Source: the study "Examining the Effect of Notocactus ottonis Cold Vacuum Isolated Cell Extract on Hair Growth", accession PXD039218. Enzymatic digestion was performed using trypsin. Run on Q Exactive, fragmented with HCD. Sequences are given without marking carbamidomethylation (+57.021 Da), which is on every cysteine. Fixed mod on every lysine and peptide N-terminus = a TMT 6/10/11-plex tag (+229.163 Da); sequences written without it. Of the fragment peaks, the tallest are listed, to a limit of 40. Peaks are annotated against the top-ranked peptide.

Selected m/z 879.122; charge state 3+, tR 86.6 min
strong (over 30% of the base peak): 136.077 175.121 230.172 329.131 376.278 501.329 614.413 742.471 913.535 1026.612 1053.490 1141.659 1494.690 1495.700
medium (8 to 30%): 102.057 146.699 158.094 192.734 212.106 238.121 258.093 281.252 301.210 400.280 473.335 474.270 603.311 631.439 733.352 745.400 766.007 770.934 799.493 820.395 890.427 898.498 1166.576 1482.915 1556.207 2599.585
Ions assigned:
- 175.121: y1+
- 474.270: y4+
- 603.311: y5+
- 890.427: y8+
- 1053.490: y9+
- 1166.576: y10+
- 1494.690: y13+
- 301.210: b1+
- 400.280: b2+
- 501.329: b3+
- 614.413: b4+
- 742.471: b5+
- 799.493: b6+
- 913.535: b7+
- 1026.612: b8+
- 1141.659: b9+
- 158.094: y1-NH3+
- 473.335: a3+
- 258.093: int(PC)
- 329.131: int(PCA)
- 102.057: E immonium
- 136.077: Y immonium
- 230.172: tag ion
- 1495.700: y13+ isotope
Peptide matches:
* AVTLQGNLDPCALYASEEEIGR | high
Mods: only the fixed ones
Calculated mass: 2634.3162 Da
Explained intensity: 74%
Cleavages seen: 15 of 21
Protein: Uroporphyrinogen decarboxylase (Urod, P70697)